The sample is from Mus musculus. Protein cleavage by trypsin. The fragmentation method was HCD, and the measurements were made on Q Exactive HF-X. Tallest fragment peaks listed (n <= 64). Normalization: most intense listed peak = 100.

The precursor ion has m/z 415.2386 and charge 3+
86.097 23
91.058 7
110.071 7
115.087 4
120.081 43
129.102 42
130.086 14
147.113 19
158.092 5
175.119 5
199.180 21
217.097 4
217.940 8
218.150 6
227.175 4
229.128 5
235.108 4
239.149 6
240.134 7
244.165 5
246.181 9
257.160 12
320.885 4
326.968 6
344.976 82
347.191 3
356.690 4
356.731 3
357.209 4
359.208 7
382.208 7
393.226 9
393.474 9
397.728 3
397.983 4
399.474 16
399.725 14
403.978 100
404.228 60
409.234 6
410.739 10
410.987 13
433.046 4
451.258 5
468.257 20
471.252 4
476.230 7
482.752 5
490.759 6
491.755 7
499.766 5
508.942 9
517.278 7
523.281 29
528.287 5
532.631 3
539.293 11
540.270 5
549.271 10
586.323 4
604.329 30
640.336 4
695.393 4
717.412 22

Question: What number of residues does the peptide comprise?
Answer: Its length is 11 residues.

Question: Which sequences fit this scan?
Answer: VRPDATTKEVK
Estimated probability: 0.99

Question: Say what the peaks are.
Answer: y1-H2O at 129.102, y1-NH3 at 130.086, y1 at 147.113, b2-NH3 at 239.149, y2 at 246.181, y3-H2O at 357.209, precursor-H2O(3+) at 409.234, b4 at 468.257, b9-H2O(2+) at 490.759, b9(2+) at 499.766, b5 at 539.293, b6 at 640.336

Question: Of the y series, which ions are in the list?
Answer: y1 and y2.

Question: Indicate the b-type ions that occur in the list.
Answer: b4, b5, b6 and b9.

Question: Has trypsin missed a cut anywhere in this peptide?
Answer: The count is 1, after K8.

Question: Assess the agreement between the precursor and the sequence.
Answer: Calculated m/z: 415.2383; error: +0.6 ppm.